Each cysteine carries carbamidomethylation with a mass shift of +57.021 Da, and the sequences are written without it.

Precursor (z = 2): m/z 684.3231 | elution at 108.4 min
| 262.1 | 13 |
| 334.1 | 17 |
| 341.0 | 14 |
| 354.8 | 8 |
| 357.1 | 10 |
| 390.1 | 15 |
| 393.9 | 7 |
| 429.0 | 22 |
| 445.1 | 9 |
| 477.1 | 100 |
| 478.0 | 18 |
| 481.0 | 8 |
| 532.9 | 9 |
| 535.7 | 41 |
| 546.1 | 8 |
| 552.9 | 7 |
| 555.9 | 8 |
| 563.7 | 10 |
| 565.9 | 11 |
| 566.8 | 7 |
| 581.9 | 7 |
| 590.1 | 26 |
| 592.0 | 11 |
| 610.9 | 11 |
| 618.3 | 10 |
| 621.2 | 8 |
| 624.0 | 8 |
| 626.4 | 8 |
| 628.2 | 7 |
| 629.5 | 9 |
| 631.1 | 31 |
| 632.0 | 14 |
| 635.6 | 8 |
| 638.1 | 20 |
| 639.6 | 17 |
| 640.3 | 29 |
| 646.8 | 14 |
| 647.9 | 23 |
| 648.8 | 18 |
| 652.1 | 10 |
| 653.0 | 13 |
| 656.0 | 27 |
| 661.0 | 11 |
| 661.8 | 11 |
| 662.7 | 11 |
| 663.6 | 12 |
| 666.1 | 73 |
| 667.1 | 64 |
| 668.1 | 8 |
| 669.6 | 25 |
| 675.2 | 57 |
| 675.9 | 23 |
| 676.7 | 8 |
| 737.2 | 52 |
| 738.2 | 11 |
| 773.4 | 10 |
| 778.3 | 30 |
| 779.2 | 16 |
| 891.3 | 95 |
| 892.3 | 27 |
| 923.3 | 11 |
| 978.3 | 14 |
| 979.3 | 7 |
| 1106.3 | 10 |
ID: [Gln->pyro-Glu]-QWFGEFISQSR
Confidence in the match: 0.99
Modified residues: cyclisation to pyroglutamate on the N-terminus
Elemental formula: C64H86N16O18
Precursor error: +0.8 ppm
Share of listed intensity explained: 48%
Bonds covered: 7 of 10
Species: Escherichia coli
Marked peaks:
m/z 477.1: y4
m/z 891.3: b7
m/z 675.2: precursor-H2O^2
m/z 737.2: y6
m/z 535.7: y9^2
m/z 631.1: b5
m/z 778.3: b6
m/z 892.3: b7+i
m/z 590.1: y5
m/z 478.0: y4+i
m/z 779.2: b6+i
m/z 390.1: y3
m/z 978.3: b8
m/z 632.0: b5+i
m/z 262.1: y2
m/z 738.2: y6+i
m/z 923.3: y8
m/z 1106.3: b9
m/z 445.1: b3
m/z 979.3: b8+i

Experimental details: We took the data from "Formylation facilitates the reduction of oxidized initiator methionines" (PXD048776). The sample was sourced from Escherichia coli. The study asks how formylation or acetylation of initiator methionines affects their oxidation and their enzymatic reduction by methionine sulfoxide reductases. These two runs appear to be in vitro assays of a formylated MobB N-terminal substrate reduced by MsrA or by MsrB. Sample details: method: C18 nanoLC, Orbitrap Fusion Lumos, positive mode, DDA CID. Proteins were subjected to digestion with trypsin. Fragmentation: CID. Low-resolution MS/MS; allow 0.5 m/z on fragment masses.